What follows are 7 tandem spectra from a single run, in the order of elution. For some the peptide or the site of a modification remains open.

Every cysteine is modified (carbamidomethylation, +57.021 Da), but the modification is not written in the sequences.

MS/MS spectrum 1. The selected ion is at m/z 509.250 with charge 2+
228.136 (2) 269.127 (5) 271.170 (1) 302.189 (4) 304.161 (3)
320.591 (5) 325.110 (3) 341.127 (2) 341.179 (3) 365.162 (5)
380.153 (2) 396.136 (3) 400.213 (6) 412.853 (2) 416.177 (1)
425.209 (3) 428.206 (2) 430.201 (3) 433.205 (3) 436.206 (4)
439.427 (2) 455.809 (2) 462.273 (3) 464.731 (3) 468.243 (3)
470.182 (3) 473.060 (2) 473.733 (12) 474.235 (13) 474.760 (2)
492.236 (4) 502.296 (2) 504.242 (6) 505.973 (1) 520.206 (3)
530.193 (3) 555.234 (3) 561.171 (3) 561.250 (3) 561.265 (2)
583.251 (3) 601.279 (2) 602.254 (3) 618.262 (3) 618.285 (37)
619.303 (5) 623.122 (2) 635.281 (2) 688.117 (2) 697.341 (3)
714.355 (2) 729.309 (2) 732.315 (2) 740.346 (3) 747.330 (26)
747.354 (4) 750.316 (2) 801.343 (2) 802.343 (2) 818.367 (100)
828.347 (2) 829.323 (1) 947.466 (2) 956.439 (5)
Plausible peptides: {"AKAEGGAEER": "secure, 99%"}
Annotated peaks:
| m/z | ion |
|---|---|
| 818.367 | y8 |
| 618.285 | y6 |
| 747.330 | y7 |
| 474.235 | y9^2 13C |
| 473.733 | y9^2 |
| 504.242 | y4 |
| 400.213 | b4 |
| 365.162 | y7-H2O^2 |
| 304.161 | y2 |
| 464.731 | y9-H2O^2 |
| 433.205 | y3 |
| 561.265 | y5 |
| 729.309 | y7-H2O |
| 801.343 | y8-NH3 |
| 416.177 | y3-NH3 |

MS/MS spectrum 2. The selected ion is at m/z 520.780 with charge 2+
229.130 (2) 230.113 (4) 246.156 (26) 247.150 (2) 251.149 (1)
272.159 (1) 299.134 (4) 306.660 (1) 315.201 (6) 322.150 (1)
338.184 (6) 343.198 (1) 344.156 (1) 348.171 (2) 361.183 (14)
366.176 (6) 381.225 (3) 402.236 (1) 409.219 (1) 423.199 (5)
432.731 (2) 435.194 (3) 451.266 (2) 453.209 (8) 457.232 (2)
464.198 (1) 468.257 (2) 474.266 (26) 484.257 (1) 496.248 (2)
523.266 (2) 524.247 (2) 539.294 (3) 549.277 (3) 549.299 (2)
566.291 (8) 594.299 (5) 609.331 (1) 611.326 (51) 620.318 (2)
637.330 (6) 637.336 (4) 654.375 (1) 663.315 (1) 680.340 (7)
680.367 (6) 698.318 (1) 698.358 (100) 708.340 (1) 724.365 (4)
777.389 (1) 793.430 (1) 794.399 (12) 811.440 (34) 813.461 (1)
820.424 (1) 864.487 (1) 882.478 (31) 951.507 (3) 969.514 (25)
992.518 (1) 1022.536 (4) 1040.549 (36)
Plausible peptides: {"ASALSHLDAR": "secure, 99%"}
Annotated peaks:
| m/z | ion |
|---|---|
| 698.358 | y6 |
| 611.326 | y5 |
| 1040.549 | parent |
| 811.440 | y7 |
| 882.478 | y8 |
| 474.266 | y4 |
| 246.156 | y2 |
| 969.514 | y9 |
| 361.183 | y3 |
| 453.209 | int SHLD |
| 680.340 | y6-H2O |
| 680.367 | b7 |
| 366.176 | int HLD |
| 315.201 | a4 |
| 338.184 | int LSH |
| 594.299 | y5-NH3 |
| 230.113 | b3 |
| 951.507 | y9-H2O |
| 549.277 | b6-H2O |
| 229.130 | y2-NH3 |
| 451.266 | int LSHL |
| 251.149 | int HL |
| 793.430 | y7-H2O |
| 344.156 | y3-NH3 |
| 777.389 | b8-H2O |
| 272.159 | int SAL |
| 343.198 | b4 |
| 409.219 | int ALSH |

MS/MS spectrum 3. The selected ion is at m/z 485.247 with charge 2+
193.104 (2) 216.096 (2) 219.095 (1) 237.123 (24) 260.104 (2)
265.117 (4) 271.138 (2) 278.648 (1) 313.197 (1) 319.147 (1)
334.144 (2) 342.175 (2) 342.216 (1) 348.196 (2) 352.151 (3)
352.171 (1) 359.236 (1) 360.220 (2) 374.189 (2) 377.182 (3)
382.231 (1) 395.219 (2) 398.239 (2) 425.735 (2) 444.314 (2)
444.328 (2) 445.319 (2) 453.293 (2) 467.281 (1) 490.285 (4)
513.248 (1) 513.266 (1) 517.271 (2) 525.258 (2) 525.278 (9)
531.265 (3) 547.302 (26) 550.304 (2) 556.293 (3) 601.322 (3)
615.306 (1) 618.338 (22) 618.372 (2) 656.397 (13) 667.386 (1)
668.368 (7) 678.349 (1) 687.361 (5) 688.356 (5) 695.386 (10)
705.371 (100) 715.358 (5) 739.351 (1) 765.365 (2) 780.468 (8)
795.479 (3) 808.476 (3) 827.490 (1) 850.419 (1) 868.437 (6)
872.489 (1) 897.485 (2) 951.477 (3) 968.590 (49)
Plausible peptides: {"TYSAGMLAR": "secure, 99%"}
Annotated peaks:
| m/z | ion |
|---|---|
| 705.371 | y7 |
| 547.302 | y5 |
| 237.123 | a2 |
| 618.338 | y6 |
| 868.437 | y8 |
| 687.361 | y7-H2O |
| 265.117 | b2 |
| 490.285 | y4 |
| 352.151 | b3 |
| 601.322 | y6-NH3 |
| 260.104 | int AGM |
| 216.096 | int SAG |
| 334.144 | b3-H2O |
| 359.236 | y3 |
| 850.419 | y8-H2O |
| 342.216 | y3-NH3 |

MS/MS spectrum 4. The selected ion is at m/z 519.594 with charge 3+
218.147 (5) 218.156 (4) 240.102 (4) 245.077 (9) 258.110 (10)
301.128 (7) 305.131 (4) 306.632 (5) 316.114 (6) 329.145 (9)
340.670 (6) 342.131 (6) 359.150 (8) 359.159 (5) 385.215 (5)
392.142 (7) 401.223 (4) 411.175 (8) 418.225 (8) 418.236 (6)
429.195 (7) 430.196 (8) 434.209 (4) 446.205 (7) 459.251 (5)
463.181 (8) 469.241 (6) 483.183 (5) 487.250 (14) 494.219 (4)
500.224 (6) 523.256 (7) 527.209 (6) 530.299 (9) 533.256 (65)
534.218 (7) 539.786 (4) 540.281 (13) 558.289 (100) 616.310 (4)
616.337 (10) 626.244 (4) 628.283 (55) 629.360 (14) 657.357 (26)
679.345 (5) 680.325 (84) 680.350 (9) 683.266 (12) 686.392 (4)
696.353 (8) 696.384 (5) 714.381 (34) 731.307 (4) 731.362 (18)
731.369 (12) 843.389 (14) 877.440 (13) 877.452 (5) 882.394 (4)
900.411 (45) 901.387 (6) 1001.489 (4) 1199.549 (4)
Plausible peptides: {"KTQEAVGYFDEAAK": "secure, 99%"}
Annotated peaks:
| m/z | ion |
|---|---|
| 558.289 | b5 |
| 680.325 | y6 |
| 533.256 | y5 |
| 900.411 | y8 |
| 714.381 | b7 |
| 657.357 | b6 |
| 629.360 | a6 |
| 843.389 | y7 |
| 487.250 | b4 |
| 877.440 | b8 |
| 540.281 | b5-H2O |
| 258.110 | int QE |
| 329.145 | int QEA |
| 245.077 | int DE |
| 430.196 | int TQEA |
| 463.181 | int FDEA |
| 418.225 | y4 |
| 392.142 | int FDE |
| 316.114 | int DEA |
| 469.241 | b4-H2O |
| 340.670 | y6^2 |
| 218.147 | y2 |
| 1199.549 | y11 |
| 882.394 | y8-H2O |

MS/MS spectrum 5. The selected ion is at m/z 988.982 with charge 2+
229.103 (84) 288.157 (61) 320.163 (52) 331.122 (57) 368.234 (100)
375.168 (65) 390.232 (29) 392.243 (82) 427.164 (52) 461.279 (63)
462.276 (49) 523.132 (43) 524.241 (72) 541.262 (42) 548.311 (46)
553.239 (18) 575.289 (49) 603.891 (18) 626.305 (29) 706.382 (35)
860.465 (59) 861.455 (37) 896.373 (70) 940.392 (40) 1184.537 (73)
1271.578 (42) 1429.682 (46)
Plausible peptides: {"LIYASSAATYGDGALGFDGK": "uncertain, 60%", "anything else": "uncertain, 40%"}
Annotated peaks:
| m/z | ion |
|---|---|
| 461.279 | b4 |
| 860.465 | b9-H2O |
| 548.311 | b5 |
| 1429.682 | y15 |
| 541.262 | y11-H2O^2 |
| 1271.578 | y13 |
| 706.382 | b7 |
| 390.232 | b3 |

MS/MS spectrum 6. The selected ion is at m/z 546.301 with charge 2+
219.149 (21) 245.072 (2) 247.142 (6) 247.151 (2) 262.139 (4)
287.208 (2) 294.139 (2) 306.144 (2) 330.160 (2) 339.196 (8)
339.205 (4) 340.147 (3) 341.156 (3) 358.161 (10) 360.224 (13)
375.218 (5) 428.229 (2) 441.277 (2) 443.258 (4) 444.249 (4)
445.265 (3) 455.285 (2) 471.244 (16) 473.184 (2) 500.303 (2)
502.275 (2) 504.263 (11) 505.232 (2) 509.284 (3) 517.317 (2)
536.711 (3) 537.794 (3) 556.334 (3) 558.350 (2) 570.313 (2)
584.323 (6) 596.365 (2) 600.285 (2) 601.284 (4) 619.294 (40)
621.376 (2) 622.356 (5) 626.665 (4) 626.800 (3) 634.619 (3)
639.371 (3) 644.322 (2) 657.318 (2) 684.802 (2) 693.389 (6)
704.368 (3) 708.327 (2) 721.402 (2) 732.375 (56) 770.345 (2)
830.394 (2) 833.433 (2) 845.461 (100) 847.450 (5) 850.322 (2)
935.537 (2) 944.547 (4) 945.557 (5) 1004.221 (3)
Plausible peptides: {"VFLGM[Oxidation]APGVGK": "probable, 85%", "anything else": "outside chance, 15%"}
Annotated peaks:
| m/z | ion |
|---|---|
| 845.461 | y9 |
| 732.375 | b7 |
| 219.149 | a2 |
| 360.224 | b3 |
| 247.142 | b2 |
| 537.794 | parent-NH3^2 |

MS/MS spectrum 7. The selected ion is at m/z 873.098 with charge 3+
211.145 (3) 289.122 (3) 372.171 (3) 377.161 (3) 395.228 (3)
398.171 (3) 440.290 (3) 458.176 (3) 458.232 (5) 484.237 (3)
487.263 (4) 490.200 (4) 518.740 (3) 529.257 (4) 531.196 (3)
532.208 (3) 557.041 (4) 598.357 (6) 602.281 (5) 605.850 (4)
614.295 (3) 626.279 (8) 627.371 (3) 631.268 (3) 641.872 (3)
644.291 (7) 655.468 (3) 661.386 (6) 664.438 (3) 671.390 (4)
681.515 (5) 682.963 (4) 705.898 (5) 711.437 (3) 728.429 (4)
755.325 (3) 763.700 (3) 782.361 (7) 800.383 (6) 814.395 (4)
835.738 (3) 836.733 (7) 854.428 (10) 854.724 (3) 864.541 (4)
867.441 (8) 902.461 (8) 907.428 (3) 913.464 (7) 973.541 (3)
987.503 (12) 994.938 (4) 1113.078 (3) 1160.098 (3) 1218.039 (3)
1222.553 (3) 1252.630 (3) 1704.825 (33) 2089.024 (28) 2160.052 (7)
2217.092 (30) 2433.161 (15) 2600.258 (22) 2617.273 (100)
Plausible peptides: {"LADTGADGLVPVSSLGQEFFVHDDK": "probable, 90%"}
Annotated peaks:
| m/z | ion |
|---|---|
| 2617.273 | parent |
| 1704.825 | y15 |
| 2217.092 | y21 |
| 2089.024 | y19 |
| 2433.161 | y23 |
| 987.503 | y18^2 |
| 902.461 | y16^2 |
| 626.279 | b7-H2O |
| 913.464 | b10 |
| 644.291 | b7 |
| 2160.052 | y20 |
| 602.281 | y10-H2O^2 |
| 458.232 | b5 |
| 529.257 | b6 |
| 814.395 | b9 |
| 907.428 | y7 |
| 372.171 | y6-NH3^2 |
| 518.740 | y8^2 |
| 377.161 | y3 |

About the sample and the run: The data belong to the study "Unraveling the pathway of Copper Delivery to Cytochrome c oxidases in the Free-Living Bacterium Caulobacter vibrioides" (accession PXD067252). The sample is from Caulobacter vibrioides NA1000. The sample: strain: NA1000; material: whole cells. The enzyme used for digestion was trypsin. What were the spectra measured on? timsTOF Pro.